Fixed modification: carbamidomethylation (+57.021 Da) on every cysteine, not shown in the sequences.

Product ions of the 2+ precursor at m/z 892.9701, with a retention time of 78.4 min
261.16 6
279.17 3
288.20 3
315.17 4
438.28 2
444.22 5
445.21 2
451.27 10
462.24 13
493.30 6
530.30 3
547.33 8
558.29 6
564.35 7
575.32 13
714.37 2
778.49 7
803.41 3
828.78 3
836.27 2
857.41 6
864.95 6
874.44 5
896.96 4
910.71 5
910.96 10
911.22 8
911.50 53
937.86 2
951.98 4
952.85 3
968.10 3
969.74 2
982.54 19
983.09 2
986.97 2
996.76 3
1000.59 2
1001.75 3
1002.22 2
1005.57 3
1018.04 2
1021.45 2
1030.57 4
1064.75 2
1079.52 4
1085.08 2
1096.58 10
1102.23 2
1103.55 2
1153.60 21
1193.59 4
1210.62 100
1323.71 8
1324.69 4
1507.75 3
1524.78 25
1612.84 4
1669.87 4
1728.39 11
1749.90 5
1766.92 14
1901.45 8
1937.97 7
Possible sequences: {"FISNIGGNAPSYIYRL": "99%"}
Error: -0.0 ppm
Backbone bonds with an ion: 10 of 15
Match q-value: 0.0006
From protein: Translation initiation factor eIF2B subunit beta (EIF2B2, P49770)
Position in protein: 324-339
Species: Homo sapiens
Observed mass: 1783.926 Da
Peak annotations: {"b2": 261.16, "y2": 288.20, "ISN internal": 315.17, "b4-H2O": 444.22, "b4-NH3": 445.21, "y3": 451.27, "b4": 462.24, "y4-NH3": 547.33, "b5-NH3": 558.29, "y4": 564.35, "b5": 575.32, "b8": 803.41, "b9-NH3": 857.41, "b9": 874.44, "y7": 911.50, "y8": 982.54, "y9": 1096.58, "y10": 1153.60, "y11-NH3": 1193.59, "y11": 1210.62, "y12": 1323.71, "y14-NH3": 1507.75, "y14": 1524.78}

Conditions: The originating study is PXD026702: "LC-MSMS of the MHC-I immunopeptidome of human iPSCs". Taxon: Homo sapiens. Sample details: strain: Fibro-iPSC; material: cells; treatment: untreated; extract: MHC class I immunoprecipitation (W6/32). A protease was not used on the sample before the peptides were measured. What were the spectra measured on? Q Exactive HF.